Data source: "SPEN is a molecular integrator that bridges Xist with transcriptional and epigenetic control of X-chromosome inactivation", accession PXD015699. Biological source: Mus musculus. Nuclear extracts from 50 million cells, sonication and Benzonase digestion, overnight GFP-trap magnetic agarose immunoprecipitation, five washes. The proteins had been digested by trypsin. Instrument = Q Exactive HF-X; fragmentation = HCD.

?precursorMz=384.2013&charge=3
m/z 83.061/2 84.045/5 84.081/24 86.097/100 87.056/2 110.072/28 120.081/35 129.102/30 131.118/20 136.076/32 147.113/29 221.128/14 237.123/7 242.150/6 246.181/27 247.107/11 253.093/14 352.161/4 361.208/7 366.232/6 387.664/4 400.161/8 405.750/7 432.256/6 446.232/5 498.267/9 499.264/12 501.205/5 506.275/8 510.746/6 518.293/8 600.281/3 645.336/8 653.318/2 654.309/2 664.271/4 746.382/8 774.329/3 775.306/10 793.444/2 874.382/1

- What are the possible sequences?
  #1 LQYTFHDVK - confident, 99%

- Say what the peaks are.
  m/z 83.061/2 [?] 84.045/5 [imm. Q-NH3] 84.081/24 [imm. K-NH3] 86.097/100 [imm. L/I] 87.056/2 [?] 110.072/28 [imm. H] 120.081/35 [imm. F] 129.102/30 [y1-H2O] 131.118/20 [?] 136.076/32 [imm. Y] 147.113/29 [y1] 221.128/14 [?] 237.123/7 [?] 242.150/6 [b2] 246.181/27 [y2] 247.107/11 [?] 253.093/14 [internal-HD] 352.161/4 [internal-HDV] 361.208/7 [y3] 366.232/6 [?] 387.664/4 [?] 400.161/8 [internal-FHD] 405.750/7 [?] 432.256/6 [?] 446.232/5 [?] 498.267/9 [y4] 499.264/12 [?] 501.205/5 [?] 506.275/8 [?] 510.746/6 [y8-NH3++] 518.293/8 [?] 600.281/3 [?] 645.336/8 [y5] 653.318/2 [?] 654.309/2 [?] 664.271/4 [?] 746.382/8 [y6] 774.329/3 [?] 775.306/10 [?] 793.444/2 [?] 874.382/1 [?]